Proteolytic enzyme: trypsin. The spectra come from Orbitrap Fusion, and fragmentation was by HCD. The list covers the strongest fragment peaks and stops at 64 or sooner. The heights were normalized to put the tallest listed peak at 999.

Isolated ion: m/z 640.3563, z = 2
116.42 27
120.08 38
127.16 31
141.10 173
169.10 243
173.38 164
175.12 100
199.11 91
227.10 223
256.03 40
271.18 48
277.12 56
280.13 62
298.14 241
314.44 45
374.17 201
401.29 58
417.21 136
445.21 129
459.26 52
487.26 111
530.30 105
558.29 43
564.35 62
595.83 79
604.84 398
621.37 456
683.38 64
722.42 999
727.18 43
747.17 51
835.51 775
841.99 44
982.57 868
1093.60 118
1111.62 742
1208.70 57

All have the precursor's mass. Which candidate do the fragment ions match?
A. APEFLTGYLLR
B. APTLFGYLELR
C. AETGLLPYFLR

Best fit: A
b and y ions with a match: 13 for A, 5 for B and 2 for C.

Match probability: 99%
Peak labels: 120.08 [imm(F)], 141.10 [a2], 169.10 [b2], 175.12 [y1], 199.11 [PE-CO internal], 227.10 [PE internal], 271.18 [y2-NH3], 277.12 [EF internal], 280.13 [b3-H2O], 298.14 [b3], 374.17 [PEF internal], 401.29 [y3], 417.21 [a4], 445.21 [b4], 487.26 [PEFL internal], 530.30 [a5], 558.29 [b5], 564.35 [y4], 595.83 [y10-H2O(2+)], 604.84 [y10(2+)], 621.37 [y5], 722.42 [y6], 835.51 [y7], 982.57 [y8], 1093.60 [y9-H2O], 1111.62 [y9]